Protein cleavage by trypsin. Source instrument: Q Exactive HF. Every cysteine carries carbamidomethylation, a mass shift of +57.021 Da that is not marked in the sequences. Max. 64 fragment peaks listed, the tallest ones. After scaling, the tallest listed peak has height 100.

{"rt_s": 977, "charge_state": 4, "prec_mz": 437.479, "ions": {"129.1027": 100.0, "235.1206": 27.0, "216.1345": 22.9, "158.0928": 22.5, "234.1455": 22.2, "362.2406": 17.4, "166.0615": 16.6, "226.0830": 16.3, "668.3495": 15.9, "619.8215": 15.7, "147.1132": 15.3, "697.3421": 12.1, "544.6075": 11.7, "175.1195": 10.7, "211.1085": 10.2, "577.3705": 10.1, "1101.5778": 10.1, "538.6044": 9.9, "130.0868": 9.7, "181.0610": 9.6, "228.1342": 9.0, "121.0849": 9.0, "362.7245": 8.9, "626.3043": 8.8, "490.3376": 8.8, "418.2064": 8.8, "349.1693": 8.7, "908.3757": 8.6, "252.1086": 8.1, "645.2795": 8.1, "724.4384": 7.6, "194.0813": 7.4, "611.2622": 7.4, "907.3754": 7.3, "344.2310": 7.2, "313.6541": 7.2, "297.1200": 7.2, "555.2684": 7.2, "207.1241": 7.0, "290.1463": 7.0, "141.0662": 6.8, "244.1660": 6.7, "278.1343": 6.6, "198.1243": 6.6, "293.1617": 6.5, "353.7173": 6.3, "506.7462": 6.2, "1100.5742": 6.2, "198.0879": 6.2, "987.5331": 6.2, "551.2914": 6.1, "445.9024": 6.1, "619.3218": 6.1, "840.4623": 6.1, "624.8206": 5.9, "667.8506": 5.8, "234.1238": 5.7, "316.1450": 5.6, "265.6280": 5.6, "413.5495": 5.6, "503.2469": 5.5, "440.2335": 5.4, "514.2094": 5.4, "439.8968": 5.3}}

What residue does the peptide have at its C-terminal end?
Lysine [K].

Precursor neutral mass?
A neutral mass of 1745.887 Da follows from (m/z − 1.00728) × 4.

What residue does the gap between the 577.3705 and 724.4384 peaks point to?
That is a gap of 147.0679, so it matches phenylalanine (F) (residue mass 147.0684).

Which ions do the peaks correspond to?
147.1132: y1, 234.1455: y2, 362.2406: y3, 490.3376: y4, 577.3705: y5, 724.4384: y6, 362.7245: y6 2+, 1100.5742: y9, 619.3218: y10 2+, 667.8506: y11 2+, 228.1342: b2, 129.1027: y1-H2O, 130.0868: y1-NH3, 216.1345: y2-H2O, 344.2310: y3-H2O, 353.7173: y6-H2O 2+, 211.1085: b2-NH3, 514.2094: internal HNFD, 611.2622: internal PHNFD

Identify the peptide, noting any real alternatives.
VQNAPHNFDFSKKSK [very strong, 99%]